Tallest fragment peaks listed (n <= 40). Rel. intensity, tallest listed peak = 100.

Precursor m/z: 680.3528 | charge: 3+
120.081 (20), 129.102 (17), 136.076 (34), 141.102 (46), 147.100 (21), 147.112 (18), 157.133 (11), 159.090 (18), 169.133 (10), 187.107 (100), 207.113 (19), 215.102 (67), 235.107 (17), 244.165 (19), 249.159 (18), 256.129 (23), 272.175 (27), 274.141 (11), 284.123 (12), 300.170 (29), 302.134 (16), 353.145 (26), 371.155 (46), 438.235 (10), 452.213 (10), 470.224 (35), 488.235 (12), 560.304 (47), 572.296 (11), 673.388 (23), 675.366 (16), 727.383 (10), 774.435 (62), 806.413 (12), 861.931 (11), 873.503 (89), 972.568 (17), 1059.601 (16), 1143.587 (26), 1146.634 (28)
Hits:
1. IWQTGPVNPEEISESKPK	90%
Elemental formula: C91H143N23O30; Mass error: -0.3 ppm; Matched intensity: 20%; Bonds covered: 7 of 17; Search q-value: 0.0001; Order not shown by the fragments: I1-W2, T4-G5, P6-N8, P9-I12, S13-K16
What each peak is:
129.102 → y1-H2O
147.112 → y1
159.090 → Imm-W
244.165 → y2
272.175 → a2
300.170 → b2
572.296 → y10²⁺
675.366 → y6
727.383 → y13²⁺
806.413 → y15²⁺
861.931 → y16-NH3²⁺
1143.587 → y10

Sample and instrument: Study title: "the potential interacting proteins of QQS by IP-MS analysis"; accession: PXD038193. Material from Arabidopsis thaliana was analysed. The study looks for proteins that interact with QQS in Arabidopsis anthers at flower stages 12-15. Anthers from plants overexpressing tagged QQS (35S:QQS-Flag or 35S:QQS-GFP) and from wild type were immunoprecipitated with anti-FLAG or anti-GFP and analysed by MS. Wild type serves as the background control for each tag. Conditions of this sample: material: anthers; time: flower stage 12-15; genotype: QQS overexpression (35S:QQS-Flag); extract: anti-FLAG immunoprecipitation. The peptides come from proteins digested with trypsin. Precursors were fragmented using HCD; instrument: LTQ.